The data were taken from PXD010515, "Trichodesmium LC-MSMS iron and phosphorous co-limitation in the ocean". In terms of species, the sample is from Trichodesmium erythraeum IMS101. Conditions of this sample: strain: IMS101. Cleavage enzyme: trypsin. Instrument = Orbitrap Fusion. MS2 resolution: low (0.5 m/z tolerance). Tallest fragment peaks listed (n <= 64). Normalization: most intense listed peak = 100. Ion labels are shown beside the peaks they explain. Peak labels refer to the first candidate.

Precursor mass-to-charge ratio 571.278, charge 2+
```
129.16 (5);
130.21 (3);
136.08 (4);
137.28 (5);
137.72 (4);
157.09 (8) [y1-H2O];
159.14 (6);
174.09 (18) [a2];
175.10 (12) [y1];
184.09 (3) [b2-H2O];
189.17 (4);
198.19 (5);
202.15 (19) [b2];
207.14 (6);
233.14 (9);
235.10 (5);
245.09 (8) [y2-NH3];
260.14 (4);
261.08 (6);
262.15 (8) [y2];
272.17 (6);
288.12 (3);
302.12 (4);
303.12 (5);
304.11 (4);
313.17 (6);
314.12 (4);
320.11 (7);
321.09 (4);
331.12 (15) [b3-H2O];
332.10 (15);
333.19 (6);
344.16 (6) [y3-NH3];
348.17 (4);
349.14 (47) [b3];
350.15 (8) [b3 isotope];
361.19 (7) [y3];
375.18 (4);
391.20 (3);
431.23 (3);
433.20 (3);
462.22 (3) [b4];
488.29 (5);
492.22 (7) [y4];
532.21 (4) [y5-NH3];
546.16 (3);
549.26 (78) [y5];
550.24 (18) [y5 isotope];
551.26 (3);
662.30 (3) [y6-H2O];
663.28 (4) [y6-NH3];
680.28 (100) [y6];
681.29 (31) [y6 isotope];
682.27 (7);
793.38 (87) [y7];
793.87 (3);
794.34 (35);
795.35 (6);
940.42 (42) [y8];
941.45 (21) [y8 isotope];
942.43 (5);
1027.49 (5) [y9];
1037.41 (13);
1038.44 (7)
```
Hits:
1. NSFLMGMVSR [confident, 99%]
Modifications: none
Molecular formula: C48H80N14O14S2
Theoretical neutral mass: 1140.5420 Da
Backbone bonds with an ion: 9 of 9
Measured neutral mass: 1140.541 Da
Order not fixed by the main ion series: none